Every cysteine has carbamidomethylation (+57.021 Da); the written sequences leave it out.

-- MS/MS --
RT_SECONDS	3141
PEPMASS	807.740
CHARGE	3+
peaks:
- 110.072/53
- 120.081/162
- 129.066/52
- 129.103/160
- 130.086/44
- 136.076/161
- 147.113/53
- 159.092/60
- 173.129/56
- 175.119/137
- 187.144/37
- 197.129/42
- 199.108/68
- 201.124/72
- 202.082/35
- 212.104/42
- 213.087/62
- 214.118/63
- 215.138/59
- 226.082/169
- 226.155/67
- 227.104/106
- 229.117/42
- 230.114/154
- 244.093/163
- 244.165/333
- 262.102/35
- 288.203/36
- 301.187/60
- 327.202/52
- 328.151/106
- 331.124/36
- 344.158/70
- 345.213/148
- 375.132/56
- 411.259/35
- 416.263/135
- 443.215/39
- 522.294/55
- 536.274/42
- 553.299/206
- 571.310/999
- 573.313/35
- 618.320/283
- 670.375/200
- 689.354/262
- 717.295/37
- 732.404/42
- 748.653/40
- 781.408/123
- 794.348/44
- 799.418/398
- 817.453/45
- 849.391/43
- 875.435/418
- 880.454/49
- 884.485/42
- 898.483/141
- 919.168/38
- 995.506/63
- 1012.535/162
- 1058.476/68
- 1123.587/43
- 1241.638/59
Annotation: 147.11 = y1+ +K; 244.17 = y2+ +P; 345.21 = y3+ +T; 571.31 = y5+ +PE; 670.38 = y6+ +V; 799.42 = y7+ +E; 898.48 = y8+ +V; 1012.54 = y9+ +N; 1241.64 = y11+ +TQ; 1123.59 = y20++; 262.10 = b3+ +SSS; 129.10 = y1-H2O+; 130.09 = y1-NH3+; 226.16 = y2-H2O+; 327.20 = y3-H2O+; 229.12 = y4-NH3++; 553.30 = y5-H2O+; 781.41 = y7-H2O+; 995.51 = y9-NH3+; 244.09 = b3-H2O+; 375.13 = b4-H2O+; 173.13 = TV-CO internal; 187.14 = TL-CO internal; 197.13 = VP internal; 199.11 = TP internal; 201.12 = TV internal; 212.10 = QT-H2O internal; 214.12 = NV internal; 215.14 = TL internal; 227.10 = PE internal; 230.11 = QT internal; 328.15 = PET internal; 344.16 = TQN internal
Candidates: {"SSSMMQTLLTVTQNVEVPETPK at M+1": "very likely, 90%"}
Modifications: none
Monoisotopic mass: 2419.1975 Da
Matched intensity: 61%
Backbone bonds with an ion: 11 of 21
Source protein: Melanoma-associated antigen D2 (MAGED2, Q9UNF1)
Protein positions: 23-44
Measured neutral mass: 2420.198 Da (M+1 peak)

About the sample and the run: In terms of species, the sample is from Homo sapiens. Fragmentation was carried out by HCD.